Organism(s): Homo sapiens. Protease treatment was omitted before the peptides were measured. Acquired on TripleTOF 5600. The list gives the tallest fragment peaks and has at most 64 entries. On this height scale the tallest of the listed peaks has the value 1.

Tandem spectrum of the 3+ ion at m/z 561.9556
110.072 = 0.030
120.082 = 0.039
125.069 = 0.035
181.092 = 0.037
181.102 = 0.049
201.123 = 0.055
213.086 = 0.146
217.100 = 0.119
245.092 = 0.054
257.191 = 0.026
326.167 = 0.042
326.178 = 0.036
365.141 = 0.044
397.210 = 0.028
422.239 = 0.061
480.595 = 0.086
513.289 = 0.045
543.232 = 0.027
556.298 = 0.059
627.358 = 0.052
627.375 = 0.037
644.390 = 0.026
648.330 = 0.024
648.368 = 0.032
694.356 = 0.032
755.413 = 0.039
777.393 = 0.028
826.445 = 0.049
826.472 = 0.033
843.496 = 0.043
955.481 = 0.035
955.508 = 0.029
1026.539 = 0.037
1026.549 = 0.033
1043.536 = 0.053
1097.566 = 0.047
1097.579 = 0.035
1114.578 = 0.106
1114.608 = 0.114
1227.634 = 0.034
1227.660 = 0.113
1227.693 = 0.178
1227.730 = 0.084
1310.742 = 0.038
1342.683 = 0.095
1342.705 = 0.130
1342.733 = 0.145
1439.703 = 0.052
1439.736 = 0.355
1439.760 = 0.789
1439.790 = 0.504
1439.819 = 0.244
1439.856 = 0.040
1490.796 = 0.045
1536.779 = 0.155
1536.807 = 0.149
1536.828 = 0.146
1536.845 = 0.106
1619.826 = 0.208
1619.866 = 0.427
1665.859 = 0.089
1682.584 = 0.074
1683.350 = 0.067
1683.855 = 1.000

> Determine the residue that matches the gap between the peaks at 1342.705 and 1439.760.
They sit 97.055 apart, and that matches proline (P) (residue mass 97.053).

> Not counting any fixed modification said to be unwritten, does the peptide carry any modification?
Yes. Modification(s): oxidation on M1.

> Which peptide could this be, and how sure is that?
M(ox)PPDIAAEAQALRRE (99%)

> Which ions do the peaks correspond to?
{"y5": 644.390, "y7": 843.496, "y7(2+)": 422.239, "y10": 1114.608, "y11": 1227.693, "y12": 1342.705, "y13": 1439.760, "y13(3+)": 480.595, "y14": 1536.828, "b2": 245.092, "b14": 1536.807, "y5-NH3": 627.358, "y6-NH3": 755.413, "y7-NH3": 826.445, "y8-NH3": 955.508, "y9-NH3": 1026.539, "y9-H2O(2+)": 513.289, "y10-NH3": 1097.566, "a2": 217.100, "prec": 1683.855, "int(PDIA)": 397.210}